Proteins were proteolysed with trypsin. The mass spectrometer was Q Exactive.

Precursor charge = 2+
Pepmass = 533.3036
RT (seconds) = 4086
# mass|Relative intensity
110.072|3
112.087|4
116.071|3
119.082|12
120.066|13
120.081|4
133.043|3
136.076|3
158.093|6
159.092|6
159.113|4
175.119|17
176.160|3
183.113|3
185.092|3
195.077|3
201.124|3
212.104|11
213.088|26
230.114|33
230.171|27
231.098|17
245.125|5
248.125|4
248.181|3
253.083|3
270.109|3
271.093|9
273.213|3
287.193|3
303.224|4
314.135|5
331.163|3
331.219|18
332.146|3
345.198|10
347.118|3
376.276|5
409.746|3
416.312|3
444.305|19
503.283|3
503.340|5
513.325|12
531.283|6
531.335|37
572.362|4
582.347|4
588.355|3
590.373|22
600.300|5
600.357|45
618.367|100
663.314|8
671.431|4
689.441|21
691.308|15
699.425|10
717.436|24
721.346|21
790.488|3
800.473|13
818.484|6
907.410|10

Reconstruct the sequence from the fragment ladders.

Since the precursor at m/z 533.3036 has charge 2+, its neutral mass is 1064.593 Da.

b ions: N-terminus first, starting mass one proton (1.007):
b1 331.219: +330.212 = T with the terminal +229.16
b2 444.305: +113.086 = L/I
b3 531.335: +87.030 = S
b4 618.367: +87.032 = S
b5 717.436: +99.069 = V
b6 818.484: +101.048 = T
Gap between the last b ion and the whole peptide (MH+, less water): 229.11 = a gap that could be Q + T

The steps fix [+229.1629]-TLSSVT[229.11 Da], where a mass stands for residues that they leave open. I and L are not distinguished.

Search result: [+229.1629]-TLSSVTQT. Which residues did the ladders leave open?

Gap 229.11 -> QT (229.106)
Whole peptide: calculated 1064.592 Da, measured 1064.593.

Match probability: 99%
Fragment ions: y1 (120.066), internal LS-H2O (183.113), internal LS (201.124), y2-H2O (230.114), intact tag (230.171), y2-NH3 (231.098), y2 (248.125), a1 (303.224), y3-H2O (331.163), b1 (331.219), y3-NH3 (332.146), a2 (416.312), b2 (444.305), a3 (503.340), b3-H2O (513.325), b3 (531.335), a4 (590.373), b4-H2O (600.357), b4 (618.367), a5 (689.441), b5-H2O (699.425), b5 (717.436), a6 (790.488), b6-H2O (800.473), b6 (818.484)